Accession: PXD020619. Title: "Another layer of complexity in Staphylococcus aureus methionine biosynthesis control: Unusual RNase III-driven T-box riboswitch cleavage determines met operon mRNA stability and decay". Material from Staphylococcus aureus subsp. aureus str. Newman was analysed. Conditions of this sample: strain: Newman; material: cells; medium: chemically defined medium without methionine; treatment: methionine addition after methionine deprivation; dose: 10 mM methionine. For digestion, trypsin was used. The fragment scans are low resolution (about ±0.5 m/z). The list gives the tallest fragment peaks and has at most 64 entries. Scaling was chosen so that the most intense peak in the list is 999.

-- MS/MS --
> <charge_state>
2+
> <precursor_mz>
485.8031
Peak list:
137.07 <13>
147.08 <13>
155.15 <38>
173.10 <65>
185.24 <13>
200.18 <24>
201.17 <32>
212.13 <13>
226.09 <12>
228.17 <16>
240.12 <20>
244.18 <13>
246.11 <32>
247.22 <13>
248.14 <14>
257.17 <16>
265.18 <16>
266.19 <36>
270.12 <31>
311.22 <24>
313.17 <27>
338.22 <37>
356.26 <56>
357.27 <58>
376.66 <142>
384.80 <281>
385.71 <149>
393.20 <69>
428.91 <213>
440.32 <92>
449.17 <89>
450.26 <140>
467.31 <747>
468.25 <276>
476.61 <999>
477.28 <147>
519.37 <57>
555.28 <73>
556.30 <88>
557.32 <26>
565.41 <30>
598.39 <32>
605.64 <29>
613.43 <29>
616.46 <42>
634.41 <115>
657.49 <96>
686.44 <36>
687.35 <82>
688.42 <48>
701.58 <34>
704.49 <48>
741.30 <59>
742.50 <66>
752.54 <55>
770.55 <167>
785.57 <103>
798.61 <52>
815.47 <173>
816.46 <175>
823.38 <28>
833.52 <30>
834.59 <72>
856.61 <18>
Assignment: SIK[Label:13C(6)15N(2)]DLK[Label:13C(6)15N(2)]DK[Label:13C(6)15N(2)]
Certainty: high, 99%
Other possibilities: none close
Calculated monoisotopic mass: 969.5921 Da
Precursor error: -0.5 ppm
Backbone bonds with an ion: 6 of 7
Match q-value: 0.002
Organism: Staphylococcus aureus
Observed mass: 969.592 Da
Peak identities: 155.15 [y1 +K[Label:13C(6)15N(2)]], 270.12 [y2 +D], 519.37 [y4 +LK[Label:13C(6)15N(2)]], 634.41 [y5 +D], 770.55 [y6 +K[Label:13C(6)15N(2)]], 201.17 [b2 +SI], 565.41 [b5 +K[Label:13C(6)15N(2)]DL], 701.58 [b6 +K[Label:13C(6)15N(2)]], 816.46 [b7 +D], 616.46 [y5-H2O], 752.54 [y6-H2O], 798.61 [b7-H2O], 173.10 [a2], 476.61 [precursor-H2O²⁺]